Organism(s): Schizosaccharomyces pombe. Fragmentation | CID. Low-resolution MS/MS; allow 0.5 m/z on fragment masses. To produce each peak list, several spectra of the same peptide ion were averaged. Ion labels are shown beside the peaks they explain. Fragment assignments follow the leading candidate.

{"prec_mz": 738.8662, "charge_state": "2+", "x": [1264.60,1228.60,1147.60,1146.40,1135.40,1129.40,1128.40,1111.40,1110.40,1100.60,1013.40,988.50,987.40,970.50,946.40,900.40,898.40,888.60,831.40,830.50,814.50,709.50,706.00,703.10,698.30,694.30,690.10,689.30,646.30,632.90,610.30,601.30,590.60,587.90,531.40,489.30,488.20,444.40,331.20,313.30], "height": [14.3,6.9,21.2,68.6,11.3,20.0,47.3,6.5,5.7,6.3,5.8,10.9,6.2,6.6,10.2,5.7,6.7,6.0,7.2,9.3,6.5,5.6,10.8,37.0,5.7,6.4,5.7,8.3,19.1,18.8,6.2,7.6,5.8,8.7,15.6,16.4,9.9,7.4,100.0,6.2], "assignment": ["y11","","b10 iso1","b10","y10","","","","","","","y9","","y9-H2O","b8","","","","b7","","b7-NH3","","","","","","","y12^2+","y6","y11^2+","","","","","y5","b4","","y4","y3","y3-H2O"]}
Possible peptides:
* VIEM[+15.9949]NDLDSIPSK, secure, 99%
Chemical formula: C62H105N15O24S
Explained intensity: 59%
Cleavages seen: 8 of 12
From protein: Putative ribosomal RNA-processing protein 12 (rrp12, Q9C0X8)
Protein positions: 495-507
Protein's organism: Schizosaccharomyces pombe
Residues whose order the peaks leave open: N5-L7, P11-K13